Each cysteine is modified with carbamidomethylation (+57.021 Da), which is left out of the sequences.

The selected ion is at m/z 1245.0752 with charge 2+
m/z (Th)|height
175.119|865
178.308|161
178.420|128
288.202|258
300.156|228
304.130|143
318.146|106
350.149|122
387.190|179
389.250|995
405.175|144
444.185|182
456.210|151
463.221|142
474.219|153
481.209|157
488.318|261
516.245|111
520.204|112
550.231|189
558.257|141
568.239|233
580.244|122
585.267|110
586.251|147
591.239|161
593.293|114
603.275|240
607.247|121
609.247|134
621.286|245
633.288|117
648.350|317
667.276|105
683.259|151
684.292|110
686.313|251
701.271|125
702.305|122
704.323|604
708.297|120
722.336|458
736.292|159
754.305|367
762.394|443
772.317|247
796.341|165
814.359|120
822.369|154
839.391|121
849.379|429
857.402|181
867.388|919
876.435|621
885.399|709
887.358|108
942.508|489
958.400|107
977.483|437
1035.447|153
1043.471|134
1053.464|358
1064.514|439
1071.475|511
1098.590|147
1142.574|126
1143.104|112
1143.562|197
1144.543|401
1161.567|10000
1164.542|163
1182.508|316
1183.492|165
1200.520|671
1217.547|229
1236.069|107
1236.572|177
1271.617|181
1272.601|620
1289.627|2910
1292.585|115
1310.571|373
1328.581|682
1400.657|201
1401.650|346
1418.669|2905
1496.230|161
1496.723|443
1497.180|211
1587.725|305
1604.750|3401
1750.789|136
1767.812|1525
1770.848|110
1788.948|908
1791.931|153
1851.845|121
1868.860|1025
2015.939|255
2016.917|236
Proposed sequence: LADSSFTYWEQPSTNNCVTIR, probability 99%
Mods: only the fixed ones | Theoretical neutral mass: 2488.1329 Da | Precursor error: +1.2 ppm | Backbone bonds with an ion: 18 of 20 | Observed mass: 2488.136 Da | Stretches of unproven order: L1-D3
Ion assignments:
175.12  y1
288.20  y2
300.16  b3
350.15  int(YW)
387.19  b4
389.25  y3
444.19  int(WEQ)
456.21  b5-H2O
474.22  b5
488.32  y4
580.24  int(TYWE)
593.29  a6
603.28  b6-H2O
607.25  int(YWEQ)
621.29  b6
648.35  y5
704.32  b7-H2O
722.34  b7
762.39  y6
857.40  a8
867.39  b8-H2O
876.44  y7
885.40  b8
977.48  y8
1043.47  y17-NH3(2+)
1053.46  b9-H2O
1064.51  y9
1071.48  b9
1143.56  y10-H2O
1144.54  y10-NH3
1161.57  y10
1182.51  b10-H2O
1200.52  b10
1236.07  p-H2O(2+)
1236.57  p-NH3(2+)
1271.62  y11-H2O
1272.60  y11-NH3
1289.63  y11
1310.57  b11-H2O
1328.58  b11
1400.66  y12-H2O
1401.65  y12-NH3
1418.67  y12
1587.73  y13-NH3
1604.75  y13
1750.79  y14-NH3
1767.81  y14
1851.85  y15-NH3
1868.86  y15
2015.94  y16

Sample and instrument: Digestion was done with trypsin. The measurements used Q Exactive as the mass spectrometer and HCD for fragmentation.